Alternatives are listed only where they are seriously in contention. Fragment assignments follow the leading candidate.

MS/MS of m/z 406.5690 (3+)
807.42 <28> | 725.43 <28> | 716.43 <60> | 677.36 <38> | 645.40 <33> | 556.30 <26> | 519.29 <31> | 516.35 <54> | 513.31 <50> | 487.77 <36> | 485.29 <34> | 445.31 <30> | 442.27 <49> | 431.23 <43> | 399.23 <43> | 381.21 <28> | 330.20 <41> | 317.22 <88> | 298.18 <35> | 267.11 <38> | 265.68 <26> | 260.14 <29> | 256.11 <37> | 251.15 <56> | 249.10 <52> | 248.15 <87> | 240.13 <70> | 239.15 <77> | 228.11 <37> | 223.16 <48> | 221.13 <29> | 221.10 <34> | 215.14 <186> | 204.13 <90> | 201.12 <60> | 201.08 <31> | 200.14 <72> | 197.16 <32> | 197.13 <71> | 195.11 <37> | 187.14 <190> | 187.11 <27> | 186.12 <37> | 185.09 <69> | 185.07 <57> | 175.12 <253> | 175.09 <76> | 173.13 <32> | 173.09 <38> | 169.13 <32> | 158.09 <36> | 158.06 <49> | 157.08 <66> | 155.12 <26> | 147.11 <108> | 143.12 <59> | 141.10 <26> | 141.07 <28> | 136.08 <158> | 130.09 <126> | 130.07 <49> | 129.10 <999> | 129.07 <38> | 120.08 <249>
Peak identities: y1-H2O (129.10), y1-NH3 (130.09), y1 (147.11), y2-H2O (186.12), y2-NH3 (187.11), y2 (204.13), b2 (260.14), y3 (317.22), y4 (445.31), y5 (516.35), y6 (645.40), y7 (716.43)
First choice: MKEIAEAKLGK
Match confidence: 0.90
Formula: C53H96N14O16S
Theoretical neutral mass: 1216.6849 Da
Precursor mass error: +0.2 ppm
Share of listed intensity explained: 35%
Bond coverage: 8 of 10
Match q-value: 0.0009

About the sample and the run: Cleaved with trypsin. MS2 spectra: HCD, acquired on Q Exactive.